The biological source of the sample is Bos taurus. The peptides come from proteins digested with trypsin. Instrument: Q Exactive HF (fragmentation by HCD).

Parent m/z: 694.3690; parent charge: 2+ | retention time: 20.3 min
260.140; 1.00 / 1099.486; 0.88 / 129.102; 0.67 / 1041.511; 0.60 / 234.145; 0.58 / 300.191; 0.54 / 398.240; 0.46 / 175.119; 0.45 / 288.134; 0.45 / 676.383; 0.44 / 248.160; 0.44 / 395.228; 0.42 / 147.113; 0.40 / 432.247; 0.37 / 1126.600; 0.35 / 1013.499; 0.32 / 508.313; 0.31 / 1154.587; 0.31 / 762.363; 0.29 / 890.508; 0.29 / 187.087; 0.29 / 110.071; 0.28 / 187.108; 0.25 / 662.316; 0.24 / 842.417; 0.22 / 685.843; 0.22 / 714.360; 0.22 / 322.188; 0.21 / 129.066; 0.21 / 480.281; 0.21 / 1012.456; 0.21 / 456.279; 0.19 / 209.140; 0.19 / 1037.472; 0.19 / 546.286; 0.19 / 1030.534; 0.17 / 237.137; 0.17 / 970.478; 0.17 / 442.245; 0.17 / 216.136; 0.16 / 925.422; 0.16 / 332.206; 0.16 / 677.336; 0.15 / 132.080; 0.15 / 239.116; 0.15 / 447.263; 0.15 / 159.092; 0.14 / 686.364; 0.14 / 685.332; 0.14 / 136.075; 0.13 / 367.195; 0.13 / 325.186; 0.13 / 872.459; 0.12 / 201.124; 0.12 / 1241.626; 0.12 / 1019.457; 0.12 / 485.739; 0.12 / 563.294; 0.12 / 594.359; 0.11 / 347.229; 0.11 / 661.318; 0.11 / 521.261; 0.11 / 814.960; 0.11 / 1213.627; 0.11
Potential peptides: {"RLWEEQQAISK": "99%"}
Formula: C61H98N18O19 | Precursor mass error: -1.5 ppm | Intensity explained: 28% | Bond coverage: 7 of 10 | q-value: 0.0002 | Protein match: Glucosidase 2 subunit beta (PRKCSH, Q28034) | Residues: 195-205 | Organism: Bos taurus | Order taken from the database: R1-W3
Assignments:
y1-H2O: 129.102
y1: 147.113
immonium W: 159.092
y2-H2O: 216.136
y2: 234.145
y3: 347.229
b3: 456.279
b7++: 485.739
b8++: 521.261
a5: 686.364
b5: 714.360
b6: 842.417
b7: 970.478
b8: 1041.511
a9: 1126.600
b9: 1154.587
y10-H2O: 1213.627
b10: 1241.626
Likely also present: TWSSYTDNPSTK [z=2] - y2 248.160, b2 288.134, y4 432.247, y5 546.286, y6 661.318, y7 762.363, y8 925.422, y9 1012.456, y10 1099.486